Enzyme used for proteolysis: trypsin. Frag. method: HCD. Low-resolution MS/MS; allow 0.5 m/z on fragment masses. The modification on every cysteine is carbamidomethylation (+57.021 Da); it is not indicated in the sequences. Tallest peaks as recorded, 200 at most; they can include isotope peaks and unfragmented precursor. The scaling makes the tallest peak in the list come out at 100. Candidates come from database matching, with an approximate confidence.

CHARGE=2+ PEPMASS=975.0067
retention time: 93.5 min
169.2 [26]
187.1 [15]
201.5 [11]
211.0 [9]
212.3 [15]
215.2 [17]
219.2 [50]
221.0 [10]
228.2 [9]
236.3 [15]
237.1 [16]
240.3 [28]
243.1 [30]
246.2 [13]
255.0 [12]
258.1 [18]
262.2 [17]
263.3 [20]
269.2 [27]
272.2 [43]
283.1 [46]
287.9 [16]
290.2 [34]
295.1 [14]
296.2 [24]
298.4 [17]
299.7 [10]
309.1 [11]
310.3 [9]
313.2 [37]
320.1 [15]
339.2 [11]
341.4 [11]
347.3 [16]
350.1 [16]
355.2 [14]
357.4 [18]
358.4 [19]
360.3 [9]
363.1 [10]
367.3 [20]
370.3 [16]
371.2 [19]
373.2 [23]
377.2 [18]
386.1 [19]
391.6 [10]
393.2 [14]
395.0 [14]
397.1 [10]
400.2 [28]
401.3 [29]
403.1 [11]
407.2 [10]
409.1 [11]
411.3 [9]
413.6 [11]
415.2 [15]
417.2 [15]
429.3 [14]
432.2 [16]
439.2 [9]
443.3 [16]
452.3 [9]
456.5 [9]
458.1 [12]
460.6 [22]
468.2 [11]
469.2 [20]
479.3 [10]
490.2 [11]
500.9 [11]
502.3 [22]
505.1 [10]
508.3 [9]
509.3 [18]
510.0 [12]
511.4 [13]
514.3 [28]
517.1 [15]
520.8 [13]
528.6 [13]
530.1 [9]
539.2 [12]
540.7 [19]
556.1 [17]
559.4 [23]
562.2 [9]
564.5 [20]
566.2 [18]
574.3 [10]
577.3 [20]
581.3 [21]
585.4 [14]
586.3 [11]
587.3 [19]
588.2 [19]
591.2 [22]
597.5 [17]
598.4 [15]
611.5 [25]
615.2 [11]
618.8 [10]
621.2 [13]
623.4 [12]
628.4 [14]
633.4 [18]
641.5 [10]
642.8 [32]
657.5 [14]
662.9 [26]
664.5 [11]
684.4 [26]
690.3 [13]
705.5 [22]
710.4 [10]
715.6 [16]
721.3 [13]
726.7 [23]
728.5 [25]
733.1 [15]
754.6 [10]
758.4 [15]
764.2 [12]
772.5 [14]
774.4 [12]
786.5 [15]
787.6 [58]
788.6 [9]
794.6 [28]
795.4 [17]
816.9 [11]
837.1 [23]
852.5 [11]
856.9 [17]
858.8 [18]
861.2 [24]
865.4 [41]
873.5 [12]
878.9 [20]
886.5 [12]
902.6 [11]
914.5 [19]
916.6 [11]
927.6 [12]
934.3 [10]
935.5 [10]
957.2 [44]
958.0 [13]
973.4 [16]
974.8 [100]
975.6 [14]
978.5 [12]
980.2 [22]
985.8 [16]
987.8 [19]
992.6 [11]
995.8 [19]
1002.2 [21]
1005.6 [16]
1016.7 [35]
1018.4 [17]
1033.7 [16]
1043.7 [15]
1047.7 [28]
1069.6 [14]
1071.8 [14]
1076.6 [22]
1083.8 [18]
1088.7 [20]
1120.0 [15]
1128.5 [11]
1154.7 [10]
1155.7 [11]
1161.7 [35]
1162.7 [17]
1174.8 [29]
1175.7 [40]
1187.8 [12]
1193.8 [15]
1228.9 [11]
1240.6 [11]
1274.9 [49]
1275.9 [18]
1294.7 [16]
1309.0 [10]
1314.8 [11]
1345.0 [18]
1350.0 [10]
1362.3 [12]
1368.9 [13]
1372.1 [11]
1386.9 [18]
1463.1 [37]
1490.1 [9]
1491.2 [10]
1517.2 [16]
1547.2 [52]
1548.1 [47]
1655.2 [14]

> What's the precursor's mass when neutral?
In daltons, 1947.999, from (m/z − 1.00728) × 2.

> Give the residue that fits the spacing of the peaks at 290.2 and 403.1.
The interval measures 112.9 and matches leucine or isoleucine (L/I), residue mass 113.1.

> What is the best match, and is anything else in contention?
M(+15.99)AALGQSIGGIFPSDEIVK - high, 99%

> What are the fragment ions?
219.2: b2, 228.2: y2-18, 246.2: y2, 262.2: a3, 272.2: b3-18, 290.2: b3, 403.1: b4, 585.4: y5-18, 690.3: y6, 787.6: y7, 916.6: y8-18, 1047.7: y9, 1161.7: y11, 1274.9: y12, 1275.9: y12 iso1

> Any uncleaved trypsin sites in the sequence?
The peptide contains none.

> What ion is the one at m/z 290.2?
m/z 290.2 is b3: the first 3 residues (MAA), charge 1+.